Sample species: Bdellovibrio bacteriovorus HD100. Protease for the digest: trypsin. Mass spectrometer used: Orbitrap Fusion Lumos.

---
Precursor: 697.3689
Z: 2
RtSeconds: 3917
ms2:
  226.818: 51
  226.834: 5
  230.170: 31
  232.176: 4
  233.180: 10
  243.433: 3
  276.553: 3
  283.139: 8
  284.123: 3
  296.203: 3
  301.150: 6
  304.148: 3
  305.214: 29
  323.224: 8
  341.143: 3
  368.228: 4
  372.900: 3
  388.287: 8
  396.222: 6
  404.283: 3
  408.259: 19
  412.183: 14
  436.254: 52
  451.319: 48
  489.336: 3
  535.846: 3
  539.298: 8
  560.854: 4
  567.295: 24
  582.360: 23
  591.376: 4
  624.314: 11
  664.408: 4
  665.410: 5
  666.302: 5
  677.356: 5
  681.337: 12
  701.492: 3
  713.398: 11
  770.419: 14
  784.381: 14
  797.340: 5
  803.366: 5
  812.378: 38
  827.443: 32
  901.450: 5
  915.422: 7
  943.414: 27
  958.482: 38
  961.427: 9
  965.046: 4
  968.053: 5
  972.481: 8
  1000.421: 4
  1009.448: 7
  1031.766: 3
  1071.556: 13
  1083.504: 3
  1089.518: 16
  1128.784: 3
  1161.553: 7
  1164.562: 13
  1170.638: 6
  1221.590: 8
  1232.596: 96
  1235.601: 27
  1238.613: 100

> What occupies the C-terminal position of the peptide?
The residue is lysine (K).

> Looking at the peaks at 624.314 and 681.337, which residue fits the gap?
Taking the difference yields 57.023, in agreement with glycine (G), residue mass 57.021.

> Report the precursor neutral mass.
1392.723 Da, which is the difference m/z − 1.00728 multiplied by 2.

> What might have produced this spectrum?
{"(tmtpro)-MMGGMMK(tmtpro)": 0.99}

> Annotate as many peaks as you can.
whole tag	305.214
a1	408.259
b1	436.254
y1	451.319
a2	539.298
b2	567.295
y2	582.360
b3	624.314
b4	681.337
y3	713.398
y4	770.419
a5	784.381
b5	812.378
y5	827.443
a6	915.422
b6	943.414
y6	958.482

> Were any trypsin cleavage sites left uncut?
No missed sites.

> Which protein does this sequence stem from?
Signal recognition particle protein (srp54, Q6ML93), residues 432 to 438.